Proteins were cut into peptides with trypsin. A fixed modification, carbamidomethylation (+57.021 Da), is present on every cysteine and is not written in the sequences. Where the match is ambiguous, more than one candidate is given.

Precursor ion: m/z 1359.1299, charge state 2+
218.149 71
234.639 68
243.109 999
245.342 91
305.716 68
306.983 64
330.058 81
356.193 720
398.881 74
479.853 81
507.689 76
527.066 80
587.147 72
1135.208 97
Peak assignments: 218.15 = y(2), 243.11 = b(2), 356.19 = b(3)
Top hit: NQILTEEQYLDALEEFGDEFDAK
Est. probability: 60%
Precursor neutral mass: 2716.245 Da